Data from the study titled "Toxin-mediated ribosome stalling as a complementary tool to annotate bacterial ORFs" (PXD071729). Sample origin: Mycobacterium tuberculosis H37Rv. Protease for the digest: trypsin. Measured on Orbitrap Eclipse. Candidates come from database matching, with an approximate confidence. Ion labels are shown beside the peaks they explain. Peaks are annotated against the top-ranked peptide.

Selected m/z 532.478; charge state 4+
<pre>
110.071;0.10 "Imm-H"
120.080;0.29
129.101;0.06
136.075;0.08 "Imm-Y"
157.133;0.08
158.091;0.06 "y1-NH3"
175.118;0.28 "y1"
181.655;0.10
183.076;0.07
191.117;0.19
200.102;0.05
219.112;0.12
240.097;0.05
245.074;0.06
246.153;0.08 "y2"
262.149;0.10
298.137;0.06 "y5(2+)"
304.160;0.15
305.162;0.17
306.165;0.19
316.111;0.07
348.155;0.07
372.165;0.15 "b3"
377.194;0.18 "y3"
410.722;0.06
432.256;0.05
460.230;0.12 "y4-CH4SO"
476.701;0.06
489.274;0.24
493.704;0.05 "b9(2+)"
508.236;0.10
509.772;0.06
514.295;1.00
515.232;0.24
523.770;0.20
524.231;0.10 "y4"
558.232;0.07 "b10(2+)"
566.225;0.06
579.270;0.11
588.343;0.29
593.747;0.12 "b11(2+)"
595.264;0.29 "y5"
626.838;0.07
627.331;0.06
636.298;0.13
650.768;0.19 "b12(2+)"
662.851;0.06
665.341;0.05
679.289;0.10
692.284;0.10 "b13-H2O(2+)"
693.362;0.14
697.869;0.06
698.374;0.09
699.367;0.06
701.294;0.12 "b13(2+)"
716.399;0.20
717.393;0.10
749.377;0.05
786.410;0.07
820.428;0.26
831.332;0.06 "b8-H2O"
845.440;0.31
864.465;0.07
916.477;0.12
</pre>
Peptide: AYHAMSSTHEANTMAM(ox)MAR [0.60]; else AYHAMSSTHEANTM(ox)AMMAR [0.35]
The site of the modification is ambiguous.